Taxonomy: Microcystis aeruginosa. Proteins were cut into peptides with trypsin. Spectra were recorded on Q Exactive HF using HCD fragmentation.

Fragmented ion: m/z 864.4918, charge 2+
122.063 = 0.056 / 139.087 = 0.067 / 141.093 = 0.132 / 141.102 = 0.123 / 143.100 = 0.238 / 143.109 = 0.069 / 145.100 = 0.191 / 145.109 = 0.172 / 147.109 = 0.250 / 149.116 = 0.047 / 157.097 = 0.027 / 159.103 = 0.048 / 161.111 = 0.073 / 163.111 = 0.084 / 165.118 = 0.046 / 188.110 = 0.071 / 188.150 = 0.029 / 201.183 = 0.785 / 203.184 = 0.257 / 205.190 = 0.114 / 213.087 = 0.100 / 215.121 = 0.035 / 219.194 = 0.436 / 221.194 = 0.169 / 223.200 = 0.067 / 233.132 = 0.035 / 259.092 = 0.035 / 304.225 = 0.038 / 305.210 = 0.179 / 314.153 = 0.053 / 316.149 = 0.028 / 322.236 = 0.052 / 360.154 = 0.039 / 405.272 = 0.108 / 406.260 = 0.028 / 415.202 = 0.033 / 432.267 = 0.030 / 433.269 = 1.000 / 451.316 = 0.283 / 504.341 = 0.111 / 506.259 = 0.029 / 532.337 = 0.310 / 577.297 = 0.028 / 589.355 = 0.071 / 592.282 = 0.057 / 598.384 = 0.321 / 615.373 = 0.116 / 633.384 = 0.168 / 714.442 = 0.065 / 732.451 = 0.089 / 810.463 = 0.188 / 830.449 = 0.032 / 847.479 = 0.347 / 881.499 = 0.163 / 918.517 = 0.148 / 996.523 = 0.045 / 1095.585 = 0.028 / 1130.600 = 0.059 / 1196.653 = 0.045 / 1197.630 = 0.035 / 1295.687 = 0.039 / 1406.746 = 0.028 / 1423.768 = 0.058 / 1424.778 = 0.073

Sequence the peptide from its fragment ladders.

From precursor m/z 864.4918 and charge 2+, the neutral mass comes to 1726.969 Da.

y series, read from the C-terminus, starting from water plus a proton (19.018):
y1 451.316: +432.298 = K(+304.21)
y2 598.384: +147.068 = F
y4 810.463: +212.079 = possibly D + P
y5 881.499: +71.036 = A
y6 996.523: +115.024 = D
y7 1095.585: +99.062 = V
MH+ exceeds the last y ion by 632.39, corresponding to a gap that this step does not resolve

Series: b; read from: N-terminus; start: a proton (1.007):
b1 433.269: +432.262 = Q with the terminal +304.21
b2 532.337: +99.068 = V
b3 633.384: +101.047 = T
b4 732.451: +99.067 = V
b5 847.479: +115.028 = D
b6 918.517: +71.038 = A
b8 1130.600: +212.083 = possibly D + P
From the last b ion up to MH+ less water: 579.37 = possibly F + K(+304.21)

Partial sequence: [iTRAQ8plex]-QVTVDA[gap 212.083]FK[iTRAQ8plex].

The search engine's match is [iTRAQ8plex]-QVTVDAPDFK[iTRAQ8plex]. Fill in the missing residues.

PD weighs 212.080, for the gap of 212.083.
The whole peptide comes to 1726.972 Da, against 1726.969 measured.

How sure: 99%
Peak assignments: PD internal = 213.09; intact tag = 305.21; TVD internal = 316.15; PDF internal = 360.15; a1 = 405.27; b1 = 433.27; y1 = 451.32; a2 = 504.34; b2 = 532.34; y2 = 598.38; b3-H2O = 615.37; b3 = 633.38; b4-H2O = 714.44; b4 = 732.45; y4 = 810.46; b5-NH3 = 830.45; b5 = 847.48; y5 = 881.50; b6 = 918.52; y6 = 996.52; y7 = 1095.59; b8 = 1130.60